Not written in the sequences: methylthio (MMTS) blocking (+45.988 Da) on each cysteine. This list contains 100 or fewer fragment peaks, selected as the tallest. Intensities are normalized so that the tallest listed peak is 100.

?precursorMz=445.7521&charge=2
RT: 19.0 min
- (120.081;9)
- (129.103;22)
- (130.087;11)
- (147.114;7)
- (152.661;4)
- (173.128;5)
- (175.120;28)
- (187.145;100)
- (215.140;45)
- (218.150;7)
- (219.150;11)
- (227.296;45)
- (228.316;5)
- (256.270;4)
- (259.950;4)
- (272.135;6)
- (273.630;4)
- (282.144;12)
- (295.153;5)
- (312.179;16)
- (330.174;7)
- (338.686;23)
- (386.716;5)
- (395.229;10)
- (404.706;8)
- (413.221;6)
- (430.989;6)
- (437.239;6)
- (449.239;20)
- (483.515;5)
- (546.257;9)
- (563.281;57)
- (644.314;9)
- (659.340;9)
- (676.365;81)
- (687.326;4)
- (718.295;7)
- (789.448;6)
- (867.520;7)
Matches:
- TLINHHR 99%
PTMs: none
Calculated mass: 889.4882 Da
Error: +1.6 ppm
Intensity explained: 70%
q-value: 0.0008
Interpreted peaks:
175.120  y1
187.145  a2
215.140  b2
273.630  y4-NH3++
282.144  y4++
295.153  y2-NH3
312.179  y2
330.174  y5-NH3++
338.686  y5++
386.716  y6-NH3++
395.229  y6++
437.239  p-NH3++
449.239  y3
546.257  y4-NH3
563.281  y4
659.340  y5-NH3
676.365  y5
789.448  y6

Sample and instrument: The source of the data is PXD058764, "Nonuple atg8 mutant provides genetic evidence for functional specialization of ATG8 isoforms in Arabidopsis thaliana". Sample origin: Arabidopsis thaliana. Sample details: strain: Col-0; material: seedlings, 7-day-old; extract: streptavidin pull-down of biotinylated proteins, on-bead trypsin digest. The protein sample was treated with trypsin for digestion. The spectra come from Orbitrap Exploris 480, and fragmentation was by HCD.